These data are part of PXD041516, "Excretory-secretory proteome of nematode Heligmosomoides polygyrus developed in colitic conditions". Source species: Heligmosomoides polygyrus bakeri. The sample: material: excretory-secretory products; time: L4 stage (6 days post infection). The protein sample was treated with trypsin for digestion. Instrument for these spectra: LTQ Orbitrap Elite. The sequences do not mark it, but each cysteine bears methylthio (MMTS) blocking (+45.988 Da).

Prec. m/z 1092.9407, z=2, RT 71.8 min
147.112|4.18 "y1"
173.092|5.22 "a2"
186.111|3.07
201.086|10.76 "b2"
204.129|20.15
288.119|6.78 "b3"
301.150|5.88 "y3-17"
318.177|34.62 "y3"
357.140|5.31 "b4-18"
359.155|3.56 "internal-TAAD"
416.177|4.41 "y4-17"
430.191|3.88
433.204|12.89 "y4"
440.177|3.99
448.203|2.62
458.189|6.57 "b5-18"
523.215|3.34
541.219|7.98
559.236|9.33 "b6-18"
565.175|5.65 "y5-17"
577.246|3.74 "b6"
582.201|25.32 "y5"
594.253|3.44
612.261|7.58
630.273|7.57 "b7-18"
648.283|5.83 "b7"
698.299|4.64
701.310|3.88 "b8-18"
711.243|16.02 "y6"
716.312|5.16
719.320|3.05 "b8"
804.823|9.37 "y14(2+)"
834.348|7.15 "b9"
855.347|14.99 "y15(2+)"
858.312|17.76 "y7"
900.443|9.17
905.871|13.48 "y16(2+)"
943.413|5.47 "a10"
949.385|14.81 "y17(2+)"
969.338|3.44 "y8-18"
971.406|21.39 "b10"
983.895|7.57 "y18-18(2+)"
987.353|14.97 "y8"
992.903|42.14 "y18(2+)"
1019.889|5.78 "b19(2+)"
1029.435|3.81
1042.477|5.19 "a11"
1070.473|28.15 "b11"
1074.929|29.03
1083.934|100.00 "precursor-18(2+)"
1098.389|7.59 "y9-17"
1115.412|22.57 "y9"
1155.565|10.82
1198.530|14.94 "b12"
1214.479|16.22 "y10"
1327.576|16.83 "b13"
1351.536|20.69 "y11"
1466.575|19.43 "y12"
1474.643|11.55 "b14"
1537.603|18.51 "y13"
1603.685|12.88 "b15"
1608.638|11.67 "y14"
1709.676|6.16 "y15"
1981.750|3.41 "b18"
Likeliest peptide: AESSTTAADHVQEFECDNGK (prob. 0.99)
Modified residues: only the fixed ones | Formula: C87H133N25O37S2 | Calculated mass: 2183.8736 Da | Error: -3.1 ppm | Explained intensity: 85% | Bond coverage: 18 of 19 | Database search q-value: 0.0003 | Protein match: PHA domain (php-1, G3C8V5) | Residues: 224-243 | Taxon: Heligmosomoides polygyrus | Measured neutral mass: 2183.867 Da